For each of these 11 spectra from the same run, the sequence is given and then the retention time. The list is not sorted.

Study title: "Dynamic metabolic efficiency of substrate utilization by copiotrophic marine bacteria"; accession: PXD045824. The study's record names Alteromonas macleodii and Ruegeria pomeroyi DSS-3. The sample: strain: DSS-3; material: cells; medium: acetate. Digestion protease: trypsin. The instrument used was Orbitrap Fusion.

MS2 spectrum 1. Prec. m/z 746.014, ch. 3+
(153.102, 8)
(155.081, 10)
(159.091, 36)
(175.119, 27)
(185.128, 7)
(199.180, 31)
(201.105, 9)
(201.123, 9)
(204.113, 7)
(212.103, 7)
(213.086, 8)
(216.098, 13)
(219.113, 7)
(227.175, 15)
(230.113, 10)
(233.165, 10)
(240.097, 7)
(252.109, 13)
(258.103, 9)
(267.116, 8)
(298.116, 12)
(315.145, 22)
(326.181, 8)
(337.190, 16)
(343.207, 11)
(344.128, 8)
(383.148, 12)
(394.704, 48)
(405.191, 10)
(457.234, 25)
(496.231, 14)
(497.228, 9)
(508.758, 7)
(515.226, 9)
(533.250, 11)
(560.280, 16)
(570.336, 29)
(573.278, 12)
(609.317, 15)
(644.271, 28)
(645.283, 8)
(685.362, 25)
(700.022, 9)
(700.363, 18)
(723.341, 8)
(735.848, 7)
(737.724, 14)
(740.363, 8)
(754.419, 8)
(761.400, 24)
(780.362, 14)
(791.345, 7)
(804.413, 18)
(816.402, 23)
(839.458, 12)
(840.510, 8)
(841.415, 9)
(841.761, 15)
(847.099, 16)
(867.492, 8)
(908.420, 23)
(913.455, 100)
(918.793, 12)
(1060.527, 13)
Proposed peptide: FAWQPGMTQEFPMDINPAR (confidence 99%)
Marked peaks:
175.119  y1
343.207  y3
570.336  y5
685.362  y6
816.402  y7
913.455  y8
457.234  y8++
1060.527  y9
219.113  b2
405.191  b3
533.250  b4
326.181  y3-NH3
344.128  internal-PMD
515.226  internal-PGMTQ
644.271  internal-PGMTQE
159.091  imm(W)
RT (min): 118.7

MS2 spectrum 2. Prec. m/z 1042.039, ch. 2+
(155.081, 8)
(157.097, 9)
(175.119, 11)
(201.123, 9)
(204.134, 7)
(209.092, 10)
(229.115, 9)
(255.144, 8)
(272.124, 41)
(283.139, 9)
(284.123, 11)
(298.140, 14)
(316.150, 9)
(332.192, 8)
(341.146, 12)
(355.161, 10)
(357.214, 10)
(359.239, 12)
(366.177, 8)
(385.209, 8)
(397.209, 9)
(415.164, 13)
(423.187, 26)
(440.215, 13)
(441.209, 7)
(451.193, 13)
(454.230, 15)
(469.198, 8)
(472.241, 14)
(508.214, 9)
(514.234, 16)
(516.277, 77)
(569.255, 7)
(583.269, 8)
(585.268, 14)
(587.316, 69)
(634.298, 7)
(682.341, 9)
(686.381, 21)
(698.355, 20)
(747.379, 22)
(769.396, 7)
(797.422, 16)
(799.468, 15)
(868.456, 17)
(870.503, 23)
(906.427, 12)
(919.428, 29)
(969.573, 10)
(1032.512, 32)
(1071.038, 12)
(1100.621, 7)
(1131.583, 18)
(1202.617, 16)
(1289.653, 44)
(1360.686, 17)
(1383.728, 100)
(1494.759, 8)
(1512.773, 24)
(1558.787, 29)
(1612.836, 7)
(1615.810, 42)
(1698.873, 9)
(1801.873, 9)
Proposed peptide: GVDLSVEPGEMVALVAPSGAGK (confidence 99%)
Marked peaks:
204.134  y2
332.192  y4
516.277  y6
587.316  y7
686.381  y8
799.468  y9
870.503  y10
969.573  y11
1100.621  y12
1383.728  y15
1512.773  y16
1698.873  y18
157.097  b2
272.124  b3
385.209  b4
472.241  b5
1494.759  y16-H2O
797.422  y17-H2O++
454.230  b5-H2O
682.341  b7-H2O
357.214  a4
201.123  internal-LS
284.123  internal-EPG
298.140  internal-DLS-H2O
316.150  internal-DLS
415.164  internal-PGEM
514.234  internal-PGEMV
585.268  internal-PGEMVA
Apparently also in the isolation window: GPGAGEGPTASAVLGDIC(+57.02)DIAR, 2+, precursor 1042.51. Ions: b2 155.081, y1 175.119, b4 283.139, y3 359.239, y5 634.298, y6 747.379, y8 919.428, y9 1032.512, y10 1131.583, y11 1202.617, y12 1289.653, y13 1360.686, y15 1558.787, y16 1615.810, y18 1801.873
RT (min): 117.6

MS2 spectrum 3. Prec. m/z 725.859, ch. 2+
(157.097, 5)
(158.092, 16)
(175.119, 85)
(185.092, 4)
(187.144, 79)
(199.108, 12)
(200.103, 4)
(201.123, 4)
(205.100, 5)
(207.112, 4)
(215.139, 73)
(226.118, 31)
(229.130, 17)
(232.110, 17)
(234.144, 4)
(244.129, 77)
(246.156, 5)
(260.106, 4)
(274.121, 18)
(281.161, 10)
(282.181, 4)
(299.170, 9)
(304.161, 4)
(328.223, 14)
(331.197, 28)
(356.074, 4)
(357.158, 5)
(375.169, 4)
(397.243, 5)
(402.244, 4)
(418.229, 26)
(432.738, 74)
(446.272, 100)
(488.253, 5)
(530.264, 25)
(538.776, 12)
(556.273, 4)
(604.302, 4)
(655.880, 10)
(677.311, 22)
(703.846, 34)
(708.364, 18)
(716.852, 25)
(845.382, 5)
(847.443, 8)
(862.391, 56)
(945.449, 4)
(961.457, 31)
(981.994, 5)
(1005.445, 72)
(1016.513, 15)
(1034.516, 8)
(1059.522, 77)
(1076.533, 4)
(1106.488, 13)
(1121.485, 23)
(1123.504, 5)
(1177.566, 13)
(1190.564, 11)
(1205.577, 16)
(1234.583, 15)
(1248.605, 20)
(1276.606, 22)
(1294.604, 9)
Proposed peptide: AATMPDRFDTVAR (confidence 99%)
Marked peaks:
175.119  y1
246.156  y2
446.272  y4
708.364  y6
432.738  y7++
1076.533  y9
538.776  y9++
604.302  y10++
244.129  b3
375.169  b4
1005.445  b9
1106.488  b10
1205.577  b11
1276.606  b12
158.092  y1-NH3
229.130  y2-NH3
847.443  y7-NH3
1059.522  y9-NH3
530.264  y9-NH3++
1190.564  y10-NH3
226.118  b3-H2O
357.158  b4-H2O
1177.566  a11
1248.605  a12
716.852  parent-H2O++
201.123  internal-TV
Apparently also in the isolation window: TLLC(+57.02)VGQGSDSPSK, 2+, precursor 724.85. Ions: b2 215.139, y2 234.144, b3 328.223, y3 331.197, y4 418.229, b4 488.253, y7 677.311, y9 862.391, y10 961.457, y11 1121.485
RT (min): 63.0

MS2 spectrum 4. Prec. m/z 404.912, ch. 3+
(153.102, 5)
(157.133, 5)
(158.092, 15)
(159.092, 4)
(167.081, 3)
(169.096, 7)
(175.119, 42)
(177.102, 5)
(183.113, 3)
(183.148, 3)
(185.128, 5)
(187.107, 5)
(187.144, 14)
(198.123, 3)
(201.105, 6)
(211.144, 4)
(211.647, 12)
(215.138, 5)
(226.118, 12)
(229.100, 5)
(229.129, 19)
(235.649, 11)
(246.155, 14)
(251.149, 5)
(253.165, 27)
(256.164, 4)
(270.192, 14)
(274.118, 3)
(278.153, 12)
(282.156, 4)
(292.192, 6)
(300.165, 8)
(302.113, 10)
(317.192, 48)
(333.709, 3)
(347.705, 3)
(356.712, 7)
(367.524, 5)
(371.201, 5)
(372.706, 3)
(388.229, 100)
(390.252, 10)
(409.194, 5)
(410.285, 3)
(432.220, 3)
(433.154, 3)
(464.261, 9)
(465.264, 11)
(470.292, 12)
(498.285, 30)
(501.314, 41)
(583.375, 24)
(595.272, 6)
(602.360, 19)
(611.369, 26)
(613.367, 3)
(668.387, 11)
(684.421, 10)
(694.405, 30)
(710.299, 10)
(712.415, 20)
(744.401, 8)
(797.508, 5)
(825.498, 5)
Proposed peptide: LRPMLTLAAAR (confidence 99%)
Marked peaks:
175.119  y1
246.155  y2
317.192  y3
388.229  y4
501.314  y5
602.360  y6
270.192  b2
498.285  b4
611.369  b5
712.415  b6
356.712  b6++
825.498  b7
158.092  y1-NH3
229.129  y2-NH3
300.165  y3-NH3
371.201  y4-NH3
253.165  b2-NH3
694.405  b6-H2O
347.705  b6-H2O++
470.292  a4
583.375  a5
684.421  a6
797.508  a7
157.133  internal-LA-CO
185.128  internal-LA
187.144  internal-LT-CO
201.105  internal-PM-CO
215.138  internal-LT
229.100  internal-PM
256.164  internal-LAA
RT (min): 76.1

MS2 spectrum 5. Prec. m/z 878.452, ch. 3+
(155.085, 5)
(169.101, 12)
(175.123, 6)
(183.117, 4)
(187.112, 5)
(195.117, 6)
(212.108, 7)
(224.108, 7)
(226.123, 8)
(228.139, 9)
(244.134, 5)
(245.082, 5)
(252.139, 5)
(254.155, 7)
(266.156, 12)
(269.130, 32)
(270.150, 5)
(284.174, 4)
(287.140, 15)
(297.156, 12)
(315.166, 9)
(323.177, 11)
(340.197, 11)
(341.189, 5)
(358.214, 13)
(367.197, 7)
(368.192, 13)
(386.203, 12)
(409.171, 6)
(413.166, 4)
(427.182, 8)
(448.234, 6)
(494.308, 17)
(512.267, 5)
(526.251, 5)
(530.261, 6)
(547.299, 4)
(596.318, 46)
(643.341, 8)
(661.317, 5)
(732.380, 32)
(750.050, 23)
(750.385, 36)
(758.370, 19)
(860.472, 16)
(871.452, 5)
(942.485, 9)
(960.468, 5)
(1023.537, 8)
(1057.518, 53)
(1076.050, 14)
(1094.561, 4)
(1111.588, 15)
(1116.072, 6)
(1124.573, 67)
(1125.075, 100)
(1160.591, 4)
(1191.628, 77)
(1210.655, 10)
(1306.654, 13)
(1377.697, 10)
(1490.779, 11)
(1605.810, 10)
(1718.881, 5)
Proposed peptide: AGVSAPPATYLDLADPAYKGQVC(+57.02)IR (confidence 99%)
Marked peaks:
448.234  y3
547.299  y4
732.380  y6
860.472  y7
1023.537  y8
512.267  y8++
1094.561  y9
1191.628  y10
596.318  y10++
1306.654  y11
1377.697  y12
1490.779  y13
1605.810  y14
1718.881  y15
1076.050  y19++
1124.573  y20++
315.166  b4
386.203  b5
1116.072  y20-NH3++
297.156  b4-H2O
368.192  b5-H2O
942.485  b19-H2O++
367.197  internal-PPAT
530.261  internal-PPATY
643.341  internal-PPATYL
661.317  internal-PATYLD
1125.075  y20++ isotope
RT (min): 104.9

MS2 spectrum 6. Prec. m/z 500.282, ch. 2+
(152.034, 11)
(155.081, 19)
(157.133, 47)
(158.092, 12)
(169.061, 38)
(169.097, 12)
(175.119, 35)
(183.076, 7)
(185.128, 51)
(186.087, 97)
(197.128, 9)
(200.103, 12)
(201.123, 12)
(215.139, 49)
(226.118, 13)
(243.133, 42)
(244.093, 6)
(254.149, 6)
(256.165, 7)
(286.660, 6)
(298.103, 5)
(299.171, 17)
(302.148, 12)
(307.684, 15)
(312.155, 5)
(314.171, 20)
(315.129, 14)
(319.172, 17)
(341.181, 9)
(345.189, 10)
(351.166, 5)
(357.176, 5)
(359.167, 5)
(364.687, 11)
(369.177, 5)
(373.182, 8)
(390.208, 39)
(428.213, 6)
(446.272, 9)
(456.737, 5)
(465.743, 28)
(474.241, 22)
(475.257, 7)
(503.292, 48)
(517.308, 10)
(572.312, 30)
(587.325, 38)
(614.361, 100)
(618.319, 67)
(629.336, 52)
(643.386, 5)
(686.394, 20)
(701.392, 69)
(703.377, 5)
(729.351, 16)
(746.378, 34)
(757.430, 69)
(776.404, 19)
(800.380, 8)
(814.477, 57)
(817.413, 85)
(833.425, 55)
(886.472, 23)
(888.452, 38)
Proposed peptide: GQLSPATAVR (confidence 99%)
Marked peaks:
175.119  y1
446.272  y4
517.308  y5
614.361  y6
307.684  y6++
701.392  y7
814.477  y8
186.087  b2
299.171  b3
169.061  b2-NH3
369.177  b4-NH3
158.092  a2
341.181  internal-PATA
357.176  internal-SPAT
Apparently also in the isolation window: LAAQDIAGSR, 2+, precursor 501.27. Ions: b2 185.128, b3 256.165, y3 319.172, y4 390.208, y5 503.292, y6 618.319, y7 746.378, y8 817.413, y9 888.452
RT (min): 48.1

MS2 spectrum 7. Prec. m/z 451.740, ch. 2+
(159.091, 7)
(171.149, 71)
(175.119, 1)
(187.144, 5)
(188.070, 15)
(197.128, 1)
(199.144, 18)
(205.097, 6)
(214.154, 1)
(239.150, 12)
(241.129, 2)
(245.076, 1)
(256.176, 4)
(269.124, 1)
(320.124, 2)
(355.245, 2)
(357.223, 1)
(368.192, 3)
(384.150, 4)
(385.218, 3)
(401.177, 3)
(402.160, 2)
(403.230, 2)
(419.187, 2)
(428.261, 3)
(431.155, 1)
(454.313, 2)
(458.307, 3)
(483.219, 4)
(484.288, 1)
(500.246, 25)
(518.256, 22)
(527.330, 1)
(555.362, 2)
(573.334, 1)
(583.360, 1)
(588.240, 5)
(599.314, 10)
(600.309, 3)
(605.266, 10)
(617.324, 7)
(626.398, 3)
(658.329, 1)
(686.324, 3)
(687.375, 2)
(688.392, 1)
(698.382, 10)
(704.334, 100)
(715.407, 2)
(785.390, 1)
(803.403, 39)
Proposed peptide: VVVREDW (confidence 99%)
Marked peaks:
205.097  y1
320.124  y2
605.266  y4
704.334  y5
803.403  y6
199.144  b2
454.313  b4
583.360  b5
698.382  b6
431.155  y3-H2O
588.240  y4-NH3
686.324  y5-H2O
785.390  y6-H2O
171.149  a2
555.362  a5
245.076  internal-ED
256.176  internal-VR
355.245  internal-VVR
385.218  internal-VRE
401.177  internal-RED
484.288  internal-VVRE
500.246  internal-VRED
159.091  imm(W)
RT (min): 67.0

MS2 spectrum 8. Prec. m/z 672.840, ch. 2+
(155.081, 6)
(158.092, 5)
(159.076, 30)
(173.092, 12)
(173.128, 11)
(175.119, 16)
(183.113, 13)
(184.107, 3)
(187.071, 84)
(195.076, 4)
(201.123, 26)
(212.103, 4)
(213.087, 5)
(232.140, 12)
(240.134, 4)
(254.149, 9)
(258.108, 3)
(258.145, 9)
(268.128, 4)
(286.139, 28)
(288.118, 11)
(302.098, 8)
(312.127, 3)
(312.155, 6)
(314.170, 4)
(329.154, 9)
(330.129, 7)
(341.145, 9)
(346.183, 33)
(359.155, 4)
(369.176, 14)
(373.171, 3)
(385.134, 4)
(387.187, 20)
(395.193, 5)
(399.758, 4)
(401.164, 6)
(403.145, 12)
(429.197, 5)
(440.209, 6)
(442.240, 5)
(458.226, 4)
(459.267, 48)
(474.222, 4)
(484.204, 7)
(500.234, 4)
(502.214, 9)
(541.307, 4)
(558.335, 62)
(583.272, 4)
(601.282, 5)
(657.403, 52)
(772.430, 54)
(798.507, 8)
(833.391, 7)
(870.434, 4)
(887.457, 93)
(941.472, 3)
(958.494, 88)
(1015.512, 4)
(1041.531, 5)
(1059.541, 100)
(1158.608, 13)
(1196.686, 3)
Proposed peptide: GEVTADDVVINGR (confidence 99%)
Marked peaks:
175.119  y1
232.140  y2
346.183  y3
459.267  y4
558.335  y5
657.403  y6
772.430  y7
887.457  y8
958.494  y9
1059.541  y10
1158.608  y11
187.071  b2
286.139  b3
387.187  b4
458.226  b5
158.092  y1-NH3
329.154  y3-NH3
442.240  y4-NH3
541.307  y5-NH3
870.434  y8-NH3
941.472  y9-NH3
1041.531  y10-H2O
268.128  b3-H2O
369.176  b4-H2O
440.209  b5-H2O
159.076  a2
258.145  a3
155.081  internal-TA-H2O
173.092  internal-TA
173.128  internal-VT-CO
183.113  internal-VT-H2O
201.123  internal-VT
288.118  internal-TAD
302.098  internal-ADD
314.170  internal-DVV
330.129  internal-DDV
401.164  internal-ADDV
403.145  internal-TADD
429.197  internal-DDVV
RT (min): 64.3

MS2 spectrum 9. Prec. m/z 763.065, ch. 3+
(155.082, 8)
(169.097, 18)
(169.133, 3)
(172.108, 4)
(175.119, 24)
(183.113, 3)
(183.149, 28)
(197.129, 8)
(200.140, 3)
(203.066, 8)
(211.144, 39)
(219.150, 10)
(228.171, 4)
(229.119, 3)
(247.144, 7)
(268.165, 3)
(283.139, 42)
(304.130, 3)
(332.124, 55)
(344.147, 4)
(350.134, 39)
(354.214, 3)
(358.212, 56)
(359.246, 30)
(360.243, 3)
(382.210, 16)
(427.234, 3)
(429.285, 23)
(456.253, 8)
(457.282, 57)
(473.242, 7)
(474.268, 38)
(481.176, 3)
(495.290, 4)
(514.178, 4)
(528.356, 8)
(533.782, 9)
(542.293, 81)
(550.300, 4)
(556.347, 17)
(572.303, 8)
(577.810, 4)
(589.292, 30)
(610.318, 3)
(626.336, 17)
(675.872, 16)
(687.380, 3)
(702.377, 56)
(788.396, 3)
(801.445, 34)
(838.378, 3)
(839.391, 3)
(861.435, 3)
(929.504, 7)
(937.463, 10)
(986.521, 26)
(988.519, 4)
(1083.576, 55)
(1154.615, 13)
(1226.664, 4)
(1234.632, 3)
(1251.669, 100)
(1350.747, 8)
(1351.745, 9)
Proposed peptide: DSFMPLFVVPAPGQVLDDALR (confidence 99%)
Marked peaks:
175.119  y1
474.268  y4
589.292  y5
702.377  y6
801.445  y7
929.504  y8
986.521  y9
1083.576  y10
542.293  y10++
1154.615  y11
577.810  y11++
1251.669  y12
626.336  y12++
1350.747  y13
675.872  y13++
203.066  b2
350.134  b3
481.176  b4
838.378  b7
456.253  y4-H2O
533.782  y10-NH3++
1234.632  y12-NH3
332.124  b3-H2O
155.082  internal-PG
169.097  internal-PA
169.133  internal-VP-CO
183.149  internal-PL-CO
197.129  internal-VP
211.144  internal-PL
219.150  internal-FV-CO
229.119  internal-LD
247.144  internal-FV
268.165  internal-VPA
283.139  internal-PGQ
344.147  internal-LDD
358.212  internal-PLF
382.210  internal-PGQV
457.282  internal-PLFV
495.290  internal-PGQVL
550.300  internal-PAPGQV
556.347  internal-PLFVV
610.318  internal-PGQVLD
1351.745  y13 isotope
RT (min): 144.2

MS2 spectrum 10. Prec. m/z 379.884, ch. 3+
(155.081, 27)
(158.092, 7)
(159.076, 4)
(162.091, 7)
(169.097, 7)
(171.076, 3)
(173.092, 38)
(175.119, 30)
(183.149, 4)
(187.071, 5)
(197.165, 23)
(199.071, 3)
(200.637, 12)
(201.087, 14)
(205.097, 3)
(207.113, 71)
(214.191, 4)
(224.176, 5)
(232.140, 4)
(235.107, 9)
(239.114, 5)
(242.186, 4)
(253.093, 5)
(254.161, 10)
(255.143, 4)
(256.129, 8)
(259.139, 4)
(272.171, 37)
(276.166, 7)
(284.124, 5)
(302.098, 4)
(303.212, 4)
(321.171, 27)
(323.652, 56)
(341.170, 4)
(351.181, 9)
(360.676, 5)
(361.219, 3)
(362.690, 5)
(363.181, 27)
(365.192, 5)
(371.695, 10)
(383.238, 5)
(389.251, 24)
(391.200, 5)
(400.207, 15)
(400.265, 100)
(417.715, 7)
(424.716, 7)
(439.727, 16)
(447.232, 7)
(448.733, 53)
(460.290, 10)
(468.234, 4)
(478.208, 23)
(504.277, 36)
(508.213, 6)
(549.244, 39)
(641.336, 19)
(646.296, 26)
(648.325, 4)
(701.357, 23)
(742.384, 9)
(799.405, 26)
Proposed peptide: KIPGTHDITR (confidence 99%)
Marked peaks:
175.119  y1
276.166  y2
389.251  y3
504.277  y4
641.336  y5
321.171  y5++
742.384  y6
371.695  y6++
799.405  y7
400.207  y7++
448.733  y8++
242.186  b2
158.092  y1-NH3
259.139  y2-NH3
362.690  y6-H2O++
363.181  y6-NH3++
391.200  y7-H2O++
439.727  y8-H2O++
224.176  b2-H2O
214.191  a2
256.129  internal-PGT
508.213  internal-PGTHD
RT (min): 38.7

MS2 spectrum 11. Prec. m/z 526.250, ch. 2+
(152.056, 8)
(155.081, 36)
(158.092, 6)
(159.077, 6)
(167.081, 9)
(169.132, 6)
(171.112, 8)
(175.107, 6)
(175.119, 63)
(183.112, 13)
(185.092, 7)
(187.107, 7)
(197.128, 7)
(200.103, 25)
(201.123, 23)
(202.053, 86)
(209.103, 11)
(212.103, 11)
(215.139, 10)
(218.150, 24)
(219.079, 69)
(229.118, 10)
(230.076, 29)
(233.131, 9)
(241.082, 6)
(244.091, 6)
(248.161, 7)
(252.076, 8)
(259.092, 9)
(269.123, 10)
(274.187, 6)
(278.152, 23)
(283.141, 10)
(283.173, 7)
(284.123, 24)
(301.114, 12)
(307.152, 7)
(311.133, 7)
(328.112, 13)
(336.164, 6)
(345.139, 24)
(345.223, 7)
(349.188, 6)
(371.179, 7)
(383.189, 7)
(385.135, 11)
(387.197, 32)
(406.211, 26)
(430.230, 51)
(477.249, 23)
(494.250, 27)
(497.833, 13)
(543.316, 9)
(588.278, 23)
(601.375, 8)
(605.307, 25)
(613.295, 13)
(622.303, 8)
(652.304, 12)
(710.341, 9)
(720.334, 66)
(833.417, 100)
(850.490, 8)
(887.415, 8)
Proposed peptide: AM(+15.99)IDQAGAMK (confidence 99%)
Marked peaks:
278.152  y2
349.188  y3
406.211  y4
477.249  y5
605.307  y6
720.334  y7
833.417  y8
219.079  b2
588.278  y6-NH3
155.081  b2-CH4SO
383.189  b4-CH4SO
710.341  b8-CH4SO
494.250  parent-CH4SO++
200.103  internal-AGA
RT (min): 41.4